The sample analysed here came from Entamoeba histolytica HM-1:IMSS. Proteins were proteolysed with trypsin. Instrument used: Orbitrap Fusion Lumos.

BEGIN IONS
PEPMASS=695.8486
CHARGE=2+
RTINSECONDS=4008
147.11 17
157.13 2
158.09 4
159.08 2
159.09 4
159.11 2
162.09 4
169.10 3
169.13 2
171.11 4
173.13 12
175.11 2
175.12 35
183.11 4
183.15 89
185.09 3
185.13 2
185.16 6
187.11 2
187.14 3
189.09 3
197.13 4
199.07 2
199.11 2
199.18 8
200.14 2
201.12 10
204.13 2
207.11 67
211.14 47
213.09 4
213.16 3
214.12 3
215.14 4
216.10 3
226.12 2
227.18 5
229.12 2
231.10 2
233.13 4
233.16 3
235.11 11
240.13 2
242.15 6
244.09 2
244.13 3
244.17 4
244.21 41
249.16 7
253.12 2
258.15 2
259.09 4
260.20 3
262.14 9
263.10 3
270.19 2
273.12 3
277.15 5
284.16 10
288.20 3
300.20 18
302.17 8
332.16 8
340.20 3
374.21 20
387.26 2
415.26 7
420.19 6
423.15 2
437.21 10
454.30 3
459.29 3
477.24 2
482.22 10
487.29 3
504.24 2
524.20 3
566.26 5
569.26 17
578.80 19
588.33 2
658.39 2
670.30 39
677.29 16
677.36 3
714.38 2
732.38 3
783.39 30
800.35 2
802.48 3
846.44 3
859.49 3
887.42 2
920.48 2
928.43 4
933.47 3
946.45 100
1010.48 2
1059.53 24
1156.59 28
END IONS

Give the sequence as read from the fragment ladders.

Precursor record: m/z 695.8486 | charge 2+ | neutral mass 1389.683 Da.

Reading from the C-terminal end, the y series starts at water plus a proton (19.018):
y1 147.11: +128.09 = K
y2 262.14: +115.03 = D
y4 482.22: +220.08 = tentatively G + Y, order unknown
y5 569.26: +87.04 = S
y6 670.30: +101.04 = T
y7 783.39: +113.09 = L/I
y8 946.45: +163.06 = Y
y9 1059.53: +113.08 = L/I
y10 1156.59: +97.06 = P
Between the last y ion and the whole peptide (MH+): 234.10 = tentatively A + Y, or F + S, or H + P, order unknown

b series | from N-terminus | start H+ (1.007):
b2 235.11: +234.10 = tentatively A + Y, or F + S, or H + P, order unknown
b3 332.16: +97.05 = P

From these steps alone: [234.10 Da]PLYLTS[220.08 Da]DK. L = Leu or Ile.

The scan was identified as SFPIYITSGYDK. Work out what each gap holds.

234.10 = SF (calculated 234.100)
220.08 = GY (calculated 220.085)
Its calculated mass is 1389.682 Da, and the precursor gives 1389.683.

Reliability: 99%
Interpreted peaks:
- 147.11: y1
- 262.14: y2
- 482.22: y4
- 569.26: y5
- 670.30: y6
- 783.39: y7
- 946.45: y8
- 1059.53: y9
- 1156.59: y10
- 578.80: y10++
- 235.11: b2
- 332.16: b3
- 244.13: y2-H2O
- 928.43: y8-H2O
- 207.11: a2
- 183.15: PI-CO internal
- 187.14: IT-CO internal
- 189.09: TS internal
- 197.13: IT-H2O internal
- 211.14: PI internal
- 215.14: IT internal
- 249.16: IY-CO internal
- 277.15: IY internal
- 284.16: ITS-H2O internal
- 302.17: ITS internal
- 374.21: PIY internal
- 423.15: SGYD internal
- 487.29: PIYI internal
- 588.33: PIYIT internal